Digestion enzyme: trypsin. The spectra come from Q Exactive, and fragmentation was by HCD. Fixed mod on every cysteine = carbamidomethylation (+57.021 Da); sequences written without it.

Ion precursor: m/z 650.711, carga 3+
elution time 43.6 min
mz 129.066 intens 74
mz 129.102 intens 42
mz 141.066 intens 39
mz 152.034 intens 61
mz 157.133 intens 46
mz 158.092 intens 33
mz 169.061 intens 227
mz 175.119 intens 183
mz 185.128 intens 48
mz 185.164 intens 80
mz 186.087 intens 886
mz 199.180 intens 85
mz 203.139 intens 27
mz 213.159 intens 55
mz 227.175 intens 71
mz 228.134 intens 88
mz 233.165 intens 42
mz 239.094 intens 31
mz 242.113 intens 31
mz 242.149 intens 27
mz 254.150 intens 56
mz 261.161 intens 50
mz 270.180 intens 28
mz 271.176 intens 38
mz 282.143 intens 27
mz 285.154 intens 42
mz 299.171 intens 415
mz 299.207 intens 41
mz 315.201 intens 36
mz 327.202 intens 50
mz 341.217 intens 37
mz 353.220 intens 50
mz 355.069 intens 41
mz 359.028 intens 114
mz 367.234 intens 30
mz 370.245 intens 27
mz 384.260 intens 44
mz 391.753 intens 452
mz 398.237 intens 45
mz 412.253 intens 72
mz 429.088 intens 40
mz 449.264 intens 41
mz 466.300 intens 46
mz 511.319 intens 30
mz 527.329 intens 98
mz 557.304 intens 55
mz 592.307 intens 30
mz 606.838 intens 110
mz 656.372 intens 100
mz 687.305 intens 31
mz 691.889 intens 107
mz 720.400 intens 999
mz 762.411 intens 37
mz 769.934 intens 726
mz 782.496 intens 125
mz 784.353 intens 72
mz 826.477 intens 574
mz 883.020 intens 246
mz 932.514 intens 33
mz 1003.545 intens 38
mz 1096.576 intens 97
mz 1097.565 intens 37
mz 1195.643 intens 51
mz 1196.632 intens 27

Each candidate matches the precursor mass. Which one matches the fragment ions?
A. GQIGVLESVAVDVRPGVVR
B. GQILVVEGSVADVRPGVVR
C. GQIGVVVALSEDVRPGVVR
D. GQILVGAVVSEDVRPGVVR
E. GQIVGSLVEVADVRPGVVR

Choice D, GQILVGAVVSEDVRPGVVR. Matched b and y ions: 10 for A, 13 for B, 10 for C, 17 for D and 10 for E.

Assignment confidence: 0.99
Annotated peaks:
m/z 720.400: y14(2+)
m/z 186.087: b2
m/z 769.934: y15(2+)
m/z 826.477: y16(2+)
m/z 391.753: y7(2+)
m/z 299.171: b3
m/z 883.020: y17(2+)
m/z 169.061: b2-NH3
m/z 175.119: y1
m/z 782.496: y7
m/z 606.838: y11(2+)
m/z 691.889: y13(2+)
m/z 656.372: y12(2+)
m/z 527.329: y5
m/z 1096.576: y10-NH3
m/z 228.134: int(VGA)
m/z 199.180: int(IL-CO)
m/z 185.164: int(LV-CO)
m/z 129.066: int(GA)
m/z 412.253: b4
m/z 227.175: int(IL)
m/z 254.150: int(PGV)
m/z 213.159: int(LV)
m/z 557.304: y10(2+)
m/z 1195.643: y11-NH3
m/z 327.202: int(VGAV)
m/z 353.220: int(PGVV)
m/z 384.260: a4
m/z 449.264: y8(2+)
m/z 271.176: a3
m/z 341.217: int(LVGA)
m/z 158.092: a2
m/z 511.319: b5
m/z 270.180: int(LVG)
m/z 242.149: int(QI)
m/z 282.143: b3-NH3